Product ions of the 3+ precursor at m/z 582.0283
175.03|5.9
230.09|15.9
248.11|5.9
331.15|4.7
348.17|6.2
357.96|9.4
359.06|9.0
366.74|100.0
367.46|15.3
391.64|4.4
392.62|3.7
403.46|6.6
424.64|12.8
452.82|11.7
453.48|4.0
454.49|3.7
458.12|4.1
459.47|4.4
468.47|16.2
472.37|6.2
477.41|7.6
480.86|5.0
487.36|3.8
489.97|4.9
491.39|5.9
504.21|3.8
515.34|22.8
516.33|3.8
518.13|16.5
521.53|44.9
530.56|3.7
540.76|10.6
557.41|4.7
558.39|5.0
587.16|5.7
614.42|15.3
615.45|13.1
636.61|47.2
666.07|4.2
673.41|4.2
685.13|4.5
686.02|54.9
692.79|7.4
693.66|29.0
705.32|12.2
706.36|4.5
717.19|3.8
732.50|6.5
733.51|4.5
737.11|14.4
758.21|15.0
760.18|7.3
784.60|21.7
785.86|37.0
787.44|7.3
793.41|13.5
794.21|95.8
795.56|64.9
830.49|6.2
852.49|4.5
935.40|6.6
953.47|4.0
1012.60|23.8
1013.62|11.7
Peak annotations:
y1+ +R 175.03
y4+ +SLK[TMT6plex] 732.50
y4++ 366.74
y5++ +D 424.64
y6++ +L 480.86
y7++ +V 530.56
y11++ 693.66
b3+ +[TMT6plex]-EGV 515.34
b4+ +V 614.42
b6+ +AV 784.60
b8+ +LD 1012.60
b11++ +SLK[TMT6plex] 785.86
y5-NH3+ 830.49
y7-H2O++ 521.53
a3+ 487.36
b3+ isotope 516.33
b8+ isotope 1013.62
Proposed sequence: [TMT6plex]-EGVVAVLDSLK[TMT6plex]R
Assignment confidence: 99%
Calculated monoisotopic mass: 1743.0660 Da
Precursor mass error: -1.7 ppm
Share of listed intensity explained: 37%
Order taken from the database: G2-V3, S9-K11

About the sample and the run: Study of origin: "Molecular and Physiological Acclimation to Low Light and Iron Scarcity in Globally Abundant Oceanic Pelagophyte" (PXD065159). Sample organism: Pelagomonas calceolata. Conditions of this sample: strain: CCMP1756; material: cells; medium: Aquil synthetic seawater; mixed conditions: iron replete, deplete and resupply at high and low light, day and night, plus pooled reference; fraction: 10. Proteolysis was carried out with trypsin. Fragmentation by CID; spectra measured on LTQ Orbitrap Velos. The fragment scans are low resolution (about ±0.5 m/z).